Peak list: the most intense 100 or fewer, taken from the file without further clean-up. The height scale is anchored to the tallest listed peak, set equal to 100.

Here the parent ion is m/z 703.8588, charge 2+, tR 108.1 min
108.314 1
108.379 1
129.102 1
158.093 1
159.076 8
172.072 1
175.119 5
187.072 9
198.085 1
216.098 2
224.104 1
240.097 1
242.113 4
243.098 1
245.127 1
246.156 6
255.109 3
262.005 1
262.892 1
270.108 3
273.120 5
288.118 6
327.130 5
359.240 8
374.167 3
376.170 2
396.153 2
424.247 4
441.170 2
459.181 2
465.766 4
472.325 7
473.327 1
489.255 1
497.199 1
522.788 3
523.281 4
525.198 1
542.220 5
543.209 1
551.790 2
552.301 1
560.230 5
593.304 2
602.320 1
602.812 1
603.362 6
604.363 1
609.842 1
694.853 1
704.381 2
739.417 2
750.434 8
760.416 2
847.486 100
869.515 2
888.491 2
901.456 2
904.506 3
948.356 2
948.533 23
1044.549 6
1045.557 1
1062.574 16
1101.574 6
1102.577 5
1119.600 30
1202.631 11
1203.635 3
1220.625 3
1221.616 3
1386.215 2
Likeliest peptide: DATGNTPFMLIAR
Probability correct: 99%
Elemental formula: C61H99N17O19S
Explained intensity: 83%
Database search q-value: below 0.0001
Precursor neutral mass: 1405.703 Da
Order not shown by the fragments: D1-A2
Peak annotations:
| m/z | ion |
|---|---|
| 158.093 | y1-NH3 |
| 159.076 | a2 |
| 172.072 | int. GN |
| 175.119 | y1 |
| 187.072 | b2 |
| 216.098 | int. NT |
| 245.127 | int. PF |
| 246.156 | y2 |
| 255.109 | int. TGN-H2O |
| 270.108 | b3-H2O |
| 273.120 | int. TGN |
| 288.118 | b3 |
| 327.130 | b4-H2O |
| 359.240 | y3 |
| 374.167 | int. TGNT |
| 376.170 | int. PFM |
| 424.247 | y7++ |
| 441.170 | b5-H2O |
| 459.181 | b5 |
| 465.766 | y8-H2O++ |
| 472.325 | y4 |
| 473.327 | y4 13C |
| 489.255 | int. PFML |
| 522.788 | y9-H2O++ |
| 523.281 | y9-NH3++ |
| 542.220 | b6-H2O |
| 543.209 | b6-NH3 |
| 551.790 | y10-NH3++ |
| 560.230 | b6 |
| 602.320 | y11-NH3++ |
| 603.362 | y5 |
| 604.363 | y5 13C |
| 694.853 | prec-H2O++ |
| 750.434 | y6 |
| 847.486 | y7 |
| 948.533 | y8 |
| 1062.574 | y9 |
| 1119.600 | y10 |
| 1202.631 | y11-H2O |
| 1203.635 | y11-H2O 13C |

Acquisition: Sample organism: Salmonella enterica subsp. enterica serovar Typhimurium str. 14028S. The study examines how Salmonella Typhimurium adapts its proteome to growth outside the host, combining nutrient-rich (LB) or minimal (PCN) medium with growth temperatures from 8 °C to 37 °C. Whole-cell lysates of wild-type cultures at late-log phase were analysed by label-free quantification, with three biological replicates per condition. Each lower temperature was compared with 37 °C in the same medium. Sample conditions: strain: 14028s (NCTC 12023); genotype: wild type; material: whole cell lysate; treatment: growth temperature 20 °C; medium: LB medium. Cleavage enzyme: trypsin. The peptides were measured on Q Exactive.